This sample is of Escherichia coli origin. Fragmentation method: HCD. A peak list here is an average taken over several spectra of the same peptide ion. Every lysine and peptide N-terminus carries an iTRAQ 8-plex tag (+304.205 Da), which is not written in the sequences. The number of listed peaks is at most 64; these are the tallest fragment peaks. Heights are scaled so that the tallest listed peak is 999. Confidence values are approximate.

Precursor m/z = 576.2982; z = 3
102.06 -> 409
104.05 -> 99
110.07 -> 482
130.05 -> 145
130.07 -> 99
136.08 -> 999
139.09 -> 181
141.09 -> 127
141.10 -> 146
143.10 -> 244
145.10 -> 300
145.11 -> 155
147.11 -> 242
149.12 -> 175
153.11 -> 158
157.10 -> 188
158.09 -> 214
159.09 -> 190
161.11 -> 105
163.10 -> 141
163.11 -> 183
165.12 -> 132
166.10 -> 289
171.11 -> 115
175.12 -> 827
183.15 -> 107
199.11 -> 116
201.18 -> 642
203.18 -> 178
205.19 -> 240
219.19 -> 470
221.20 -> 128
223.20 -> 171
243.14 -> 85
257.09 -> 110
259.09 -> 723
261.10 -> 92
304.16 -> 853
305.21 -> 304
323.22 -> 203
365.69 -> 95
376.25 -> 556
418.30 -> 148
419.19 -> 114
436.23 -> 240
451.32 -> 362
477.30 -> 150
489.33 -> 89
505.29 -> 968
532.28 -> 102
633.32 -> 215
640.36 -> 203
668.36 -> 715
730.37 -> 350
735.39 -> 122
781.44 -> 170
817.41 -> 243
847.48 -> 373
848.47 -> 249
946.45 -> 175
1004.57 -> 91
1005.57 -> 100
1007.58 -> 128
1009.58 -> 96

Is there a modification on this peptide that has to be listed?
No modifications to list.

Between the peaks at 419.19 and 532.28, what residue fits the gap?
The observed gap, 113.09, agrees with the residue mass of leucine or isoleucine (L/I), 113.08.

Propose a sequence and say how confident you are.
{"AEYLESPTIDER": "99%"}

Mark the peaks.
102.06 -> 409 [imm E]
104.05 -> 99 [none]
110.07 -> 482 [none]
130.05 -> 145 [none]
130.07 -> 99 [none]
136.08 -> 999 [imm Y]
139.09 -> 181 [none]
141.09 -> 127 [none]
141.10 -> 146 [none]
143.10 -> 244 [none]
145.10 -> 300 [none]
145.11 -> 155 [none]
147.11 -> 242 [none]
149.12 -> 175 [none]
153.11 -> 158 [none]
157.10 -> 188 [none]
158.09 -> 214 [y1-NH3+]
159.09 -> 190 [none]
161.11 -> 105 [none]
163.10 -> 141 [none]
163.11 -> 183 [none]
165.12 -> 132 [none]
166.10 -> 289 [none]
171.11 -> 115 [internal-PT-CO]
175.12 -> 827 [y1+]
183.15 -> 107 [none]
199.11 -> 116 [internal-PT]
201.18 -> 642 [none]
203.18 -> 178 [none]
205.19 -> 240 [none]
219.19 -> 470 [none]
221.20 -> 128 [none]
223.20 -> 171 [none]
243.14 -> 85 [internal-LE]
257.09 -> 110 [none]
259.09 -> 723 [none]
261.10 -> 92 [none]
304.16 -> 853 [y2+]
305.21 -> 304 [intact tag]
323.22 -> 203 [none]
365.69 -> 95 [y6++]
376.25 -> 556 [b1+]
418.30 -> 148 [none]
419.19 -> 114 [y3+]
436.23 -> 240 [none]
451.32 -> 362 [none]
477.30 -> 150 [a2+]
489.33 -> 89 [none]
505.29 -> 968 [b2+]
532.28 -> 102 [y4+]
633.32 -> 215 [y5+]
640.36 -> 203 [a3+]
668.36 -> 715 [b3+]
730.37 -> 350 [y6+]
735.39 -> 122 [none]
781.44 -> 170 [b4+]
817.41 -> 243 [y7+]
847.48 -> 373 [none]
848.47 -> 249 [none]
946.45 -> 175 [y8+]
1004.57 -> 91 [none]
1005.57 -> 100 [none]
1007.58 -> 128 [none]
1009.58 -> 96 [none]

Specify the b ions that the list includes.
b1, b2, b3 and b4.

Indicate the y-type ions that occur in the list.
y1, y2, y3, y4, y5, y6, y7 and y8.